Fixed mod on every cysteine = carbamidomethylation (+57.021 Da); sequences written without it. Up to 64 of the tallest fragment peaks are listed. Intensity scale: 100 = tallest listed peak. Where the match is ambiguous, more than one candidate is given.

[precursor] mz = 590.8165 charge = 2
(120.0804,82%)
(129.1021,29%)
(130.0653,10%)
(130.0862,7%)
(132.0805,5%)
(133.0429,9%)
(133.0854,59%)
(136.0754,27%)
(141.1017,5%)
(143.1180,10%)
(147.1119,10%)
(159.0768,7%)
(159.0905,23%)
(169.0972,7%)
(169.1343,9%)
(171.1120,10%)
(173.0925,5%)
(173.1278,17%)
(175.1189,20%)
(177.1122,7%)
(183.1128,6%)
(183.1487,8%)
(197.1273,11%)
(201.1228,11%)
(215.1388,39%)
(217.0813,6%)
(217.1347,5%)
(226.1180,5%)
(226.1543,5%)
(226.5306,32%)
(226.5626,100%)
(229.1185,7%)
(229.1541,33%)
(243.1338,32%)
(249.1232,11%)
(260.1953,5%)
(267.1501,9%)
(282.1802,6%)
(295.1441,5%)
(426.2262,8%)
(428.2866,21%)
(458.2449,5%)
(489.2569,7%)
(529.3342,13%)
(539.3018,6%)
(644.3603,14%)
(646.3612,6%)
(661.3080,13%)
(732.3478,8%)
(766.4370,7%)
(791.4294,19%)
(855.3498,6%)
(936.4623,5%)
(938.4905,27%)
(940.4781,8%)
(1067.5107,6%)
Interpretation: LEFFDTPALK
How sure: firm, 99%
Modifications: none; Theoretical neutral mass: 1179.6176 Da; Mass error: +0.7 ppm; Intensity explained: 35%; Cleavages seen: 7 of 9; From protein: GTPase, probable translation factor (Ferpe_1263, H9UCV0); Taxon: Fervidobacterium pennivorans; Observed mass: 1179.618 Da; Peptide ends: one end was not made by the enzyme
Explained peaks:
- 120.0804: imm F
- 215.1388: a2+
- 243.1338: b2+
- 129.1021: y1-H2O+
- 938.4905: y8+
- 428.2866: y4+
- 791.4294: y7+
- 644.3603: y6+
- 529.3342: y5+
- 147.1119: y1+
- 130.0862: y1-NH3+
- 282.1802: internal PAL
- 260.1953: y2+

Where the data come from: The sample analysed here came from Fervidobacterium pennivorans DSM 9078. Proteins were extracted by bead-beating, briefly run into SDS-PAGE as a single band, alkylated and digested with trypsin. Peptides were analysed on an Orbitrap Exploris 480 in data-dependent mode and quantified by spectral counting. Sample details: strain: DSM 9078; genome: CP003260. Digestion protease: trypsin. Analysis was carried out on Orbitrap Exploris 480.